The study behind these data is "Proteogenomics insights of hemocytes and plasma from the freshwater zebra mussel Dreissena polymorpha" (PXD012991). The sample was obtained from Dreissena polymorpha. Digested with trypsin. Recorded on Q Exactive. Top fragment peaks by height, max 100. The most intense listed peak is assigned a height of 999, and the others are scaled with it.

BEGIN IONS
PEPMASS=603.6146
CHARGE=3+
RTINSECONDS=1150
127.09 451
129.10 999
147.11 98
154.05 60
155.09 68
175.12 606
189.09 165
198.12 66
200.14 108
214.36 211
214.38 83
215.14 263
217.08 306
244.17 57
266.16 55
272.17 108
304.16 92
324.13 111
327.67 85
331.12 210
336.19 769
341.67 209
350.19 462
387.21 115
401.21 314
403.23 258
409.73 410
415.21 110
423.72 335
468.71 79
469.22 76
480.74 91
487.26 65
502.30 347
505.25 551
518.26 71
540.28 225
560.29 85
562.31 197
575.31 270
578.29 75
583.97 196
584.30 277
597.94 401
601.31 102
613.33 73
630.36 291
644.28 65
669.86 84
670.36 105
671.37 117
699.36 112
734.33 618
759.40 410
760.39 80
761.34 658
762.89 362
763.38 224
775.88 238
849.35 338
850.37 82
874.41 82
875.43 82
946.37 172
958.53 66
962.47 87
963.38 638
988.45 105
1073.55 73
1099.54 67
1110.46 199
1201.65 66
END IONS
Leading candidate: RKYNHFNDGGDC[Carbamidomethyl]GLR
Match probability: 0.99
PTMs: carbamidomethylation on C12
Chemical formula: C75H113N27O24S
Calculated mass: 1807.8172 Da
Precursor mass error: +2.6 ppm
Matched intensity: 33%
Bonds covered: 7 of 14
Protein's organism: Dreissena polymorpha
Measured neutral mass: 1807.822 Da
Residues whose order the peaks leave open: R1-N4, G9-D11, C12-L14
Matched peaks:
m/z 175.12: y(1)
m/z 505.25: y(4)
m/z 734.33: y(7)
m/z 849.35: y(8)
m/z 963.38: y(9)
m/z 1110.46: y(10)
m/z 562.31: b(4)
m/z 699.36: b(5)
m/z 350.19: b(5)^2
m/z 423.72: b(6)^2
m/z 480.74: b(7)^2
m/z 946.37: y(9)-NH3
m/z 341.67: b(5)-NH3^2
m/z 415.21: b(6)-NH3^2
m/z 644.28: b(11)-NH3^2
m/z 671.37: a(5)
m/z 597.94: precursor-NH3^3